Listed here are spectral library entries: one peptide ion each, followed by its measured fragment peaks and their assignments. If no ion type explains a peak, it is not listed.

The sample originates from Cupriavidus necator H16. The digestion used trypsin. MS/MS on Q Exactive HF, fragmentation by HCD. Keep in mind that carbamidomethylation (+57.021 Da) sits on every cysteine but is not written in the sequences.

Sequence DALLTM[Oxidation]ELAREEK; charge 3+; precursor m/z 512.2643
129.102 141 y1-18
130.086 116 y1-17
147.113 191 y1
159.077 942 a2
187.071 690 b2
187.144 93 LT-28 internal
199.181 240 LL-28 internal
215.139 94 LT internal
227.176 96 LL internal
249.090 82 TM[Oxidation] internal
258.145 114 y2-18
272.160 66 a3
276.155 168 y2
300.155 318 b3
378.133 46 TM[Oxidation]E internal
529.778 439 y9-64^2
552.771 98 y9-18^2
561.300 81 y4
561.777 999 y9^2
586.320 489 y10-64^2
609.312 117 y10-18^2
618.319 914 y10^2
632.336 167 y5
642.861 228 y11-64^2
665.856 74 y11-18^2
674.861 436 y11^2
745.421 162 y6
874.462 259 y7
957.502 74 y8-64
1021.499 88 y8
1058.545 64 y9-64
1122.551 83 y9
Reliability: 0.99

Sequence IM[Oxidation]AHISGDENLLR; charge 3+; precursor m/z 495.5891
110.072 414 immonium H
173.129 745 IS-28 internal
175.119 660 y1
181.109 130 AH-28 internal
201.124 274 IS internal
209.104 384 AH internal
223.156 108 HI-28 internal
251.150 176 HI internal
261.127 106 b2
288.203 465 y2
322.187 142 AHI internal
335.173 125 b6^2
356.139 247 M[Oxidation]AH internal
401.287 427 y3
405.225 161 b4-64
421.197 162 b8^2
441.228 370 a4
469.223 696 b4
498.304 81 y4-17
515.331 555 y4
568.793 90 y10-17^2
577.303 284 y10^2
582.309 130 b5
626.362 140 y5-18
627.349 115 y5-17
644.373 397 y5
654.340 171 y12-64^2
677.332 113 y12-18^2
677.827 232 y12-17^2
686.338 599 y12^2
759.398 120 y6
799.393 93 y7-17
816.421 468 y7
841.388 208 b8
885.441 90 y8-18
886.430 173 y8-17
903.453 999 y8
970.432 111 b9
1016.538 413 y9
1084.473 104 b10
Reliability: 0.99

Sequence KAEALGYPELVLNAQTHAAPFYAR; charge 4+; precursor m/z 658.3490
185.165 194 LV-28 internal
199.108 218 PE-28 internal
213.160 108 LV internal
215.139 105 EL-28 internal
227.103 548 PE internal
228.134 171 LN internal
243.134 81 EL internal
299.171 224 LNA internal
340.187 220 PEL internal
513.303 100 b5
517.266 69 y9^2
570.325 276 b6
581.294 82 y10^2
616.812 200 y11^2
633.336 171 y17^3
653.341 490 y5
665.325 105 y12-17^2
673.834 444 y12^2
721.867 103 y13-17^2
724.378 336 y6
730.376 867 y13^2
733.388 999 b7
771.402 74 y14-17^2
779.910 484 y14^2
795.415 377 y7
836.452 346 y15^2
900.974 113 y16^2
901.474 154 y16^2 M+1
932.476 364 y8
949.502 115 y17^2
959.483 683 b9
1033.526 276 y9
1072.568 320 b10
1161.580 115 y10
1171.640 121 b11
1232.618 88 y11
1346.661 79 y12
Reliability: 0.98

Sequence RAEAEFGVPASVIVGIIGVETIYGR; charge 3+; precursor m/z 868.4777
185.165 35 VI-28 internal
213.160 37 VI internal
232.141 106 y2
238.119 240 PAS-18 internal
256.129 90 PAS internal
270.181 82 IVG internal
355.198 63 VPAS internal
395.204 125 y3
430.716 45 b8^2
468.281 45 PASVI internal
508.289 68 y4
514.763 49 b10^2
549.273 133 b11-18^2
558.278 79 b11^2
598.806 388 b12-18^2
607.812 110 b12^2
609.336 122 y5
664.353 190 b13^2
704.332 30 b6
713.888 86 b14^2
738.378 157 y6
742.400 129 b15^2
761.357 59 b7
798.939 40 b16^2
832.434 100 a8
837.448 269 y7
860.426 929 b8
894.467 999 y8
1007.553 482 y9
1028.511 62 b10
1097.540 167 b11-18
1115.548 86 b11
1120.638 138 y10
1177.658 528 y11
1186.627 61 a12
1214.615 371 b12
1276.727 263 y12
1327.702 172 b13
1389.812 94 y13
1426.761 48 b14
1483.791 147 b15
Reliability: 0.99